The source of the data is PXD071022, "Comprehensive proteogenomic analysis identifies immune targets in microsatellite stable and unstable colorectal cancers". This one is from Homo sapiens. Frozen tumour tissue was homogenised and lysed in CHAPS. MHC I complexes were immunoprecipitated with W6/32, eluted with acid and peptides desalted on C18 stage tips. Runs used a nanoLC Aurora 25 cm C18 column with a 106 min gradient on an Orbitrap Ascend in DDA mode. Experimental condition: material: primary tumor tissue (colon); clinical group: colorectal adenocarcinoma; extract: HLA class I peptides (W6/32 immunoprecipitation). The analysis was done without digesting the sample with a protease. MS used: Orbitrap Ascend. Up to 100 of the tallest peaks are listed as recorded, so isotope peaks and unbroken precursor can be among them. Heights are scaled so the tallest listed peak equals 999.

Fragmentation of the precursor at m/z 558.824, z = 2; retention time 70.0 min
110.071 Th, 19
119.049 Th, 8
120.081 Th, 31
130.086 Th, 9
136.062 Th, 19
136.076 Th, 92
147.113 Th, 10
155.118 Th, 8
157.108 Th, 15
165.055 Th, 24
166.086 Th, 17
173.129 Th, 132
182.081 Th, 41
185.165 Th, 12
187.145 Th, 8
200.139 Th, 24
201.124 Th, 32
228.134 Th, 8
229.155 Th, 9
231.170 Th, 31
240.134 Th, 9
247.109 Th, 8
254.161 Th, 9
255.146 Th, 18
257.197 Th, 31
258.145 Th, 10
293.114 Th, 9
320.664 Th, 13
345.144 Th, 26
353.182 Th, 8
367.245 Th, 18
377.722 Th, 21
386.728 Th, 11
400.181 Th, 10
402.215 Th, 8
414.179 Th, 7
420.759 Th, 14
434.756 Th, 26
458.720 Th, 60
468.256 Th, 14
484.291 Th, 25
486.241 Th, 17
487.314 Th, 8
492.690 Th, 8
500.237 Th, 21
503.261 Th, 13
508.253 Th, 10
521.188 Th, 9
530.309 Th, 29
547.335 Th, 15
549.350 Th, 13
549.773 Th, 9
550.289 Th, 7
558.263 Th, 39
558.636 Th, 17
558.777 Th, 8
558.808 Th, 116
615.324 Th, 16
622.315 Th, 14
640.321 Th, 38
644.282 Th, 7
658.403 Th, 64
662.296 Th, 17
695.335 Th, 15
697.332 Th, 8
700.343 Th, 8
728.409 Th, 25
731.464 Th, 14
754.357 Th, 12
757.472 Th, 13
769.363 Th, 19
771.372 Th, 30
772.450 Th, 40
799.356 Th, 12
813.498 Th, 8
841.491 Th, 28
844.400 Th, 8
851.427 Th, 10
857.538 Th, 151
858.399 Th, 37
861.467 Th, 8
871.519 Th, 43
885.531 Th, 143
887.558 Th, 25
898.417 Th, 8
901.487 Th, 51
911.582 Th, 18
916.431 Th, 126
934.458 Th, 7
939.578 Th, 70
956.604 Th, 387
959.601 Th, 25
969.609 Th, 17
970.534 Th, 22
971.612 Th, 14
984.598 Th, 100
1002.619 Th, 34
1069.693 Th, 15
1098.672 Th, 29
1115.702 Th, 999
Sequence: RVPDFILEK (fairly confident, 90%)
PTMs: none; Molecular formula: C52H85N13O14; Calculated monoisotopic mass: 1115.6339 Da; Protein match: Rho GTPase-activating protein 11A (ARHGAP11A, Q6P4F7); Species: Homo sapiens; Stretches of unproven order: R1-V2, P3-D4
Annotation: 120.081 is imm(F), 841.491 is b_7, 728.409 is b_6, 970.534 is b_8, 615.324 is b_5, 468.256 is b_4, 258.145 is y_2-18, 147.113 is y_1, 130.086 is y_1-17, 813.498 is a_7, 861.467 is y_7
Likely also present: RPLYKNIVL [z=2] - 231.170 is y_2, 254.161 is b_2, 367.245 is b_3, 530.309 is b_4, 658.403 is b_5, 772.450 is b_6, 885.531 is b_7, 984.598 is b_8